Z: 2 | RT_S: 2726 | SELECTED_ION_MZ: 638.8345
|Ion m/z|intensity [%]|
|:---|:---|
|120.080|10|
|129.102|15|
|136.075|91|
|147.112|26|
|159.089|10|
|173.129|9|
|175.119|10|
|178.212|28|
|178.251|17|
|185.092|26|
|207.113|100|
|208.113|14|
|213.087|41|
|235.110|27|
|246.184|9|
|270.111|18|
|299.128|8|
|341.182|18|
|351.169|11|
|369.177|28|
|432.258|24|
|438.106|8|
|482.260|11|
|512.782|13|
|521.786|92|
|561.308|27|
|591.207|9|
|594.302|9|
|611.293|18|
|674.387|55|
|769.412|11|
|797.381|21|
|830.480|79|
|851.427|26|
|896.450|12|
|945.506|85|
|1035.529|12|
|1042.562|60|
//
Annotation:
147.112: y1 +K
246.184: y2 +V
432.258: y3 +W
561.308: y4 +E
674.387: y5 +I
830.480: y7 +GV
945.506: y8 +D
1042.562: y9 +P
521.786: y9^2
235.110: b2 +YA
129.102: y1-H2O
512.782: y9-H2O^2
207.113: a2
185.092: internal PD-CO
213.087: internal PD
270.111: internal PDG
369.177: internal PDGV
482.260: internal PDGVI
136.075: immonium Y
159.089: immonium W
Putative peptide: YAPDGVIEWVK
Confidence: 0.99
Modifications: none
Formula: C61H89N13O17
Monoisotopic mass: 1275.6499 Da
Precursor mass error: +3.5 ppm
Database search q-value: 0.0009
Residues the ladder does not order: Y1-A2, G5-V6

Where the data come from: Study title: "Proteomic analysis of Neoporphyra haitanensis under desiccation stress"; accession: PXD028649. The sample analysed here came from Pyropia haitanensis. Recorded for this sample: material: thalli; treatment: hydrated (control). Digestion was done with trypsin. Fragmentation was carried out by HCD, with Orbitrap Fusion Lumos as the instrument.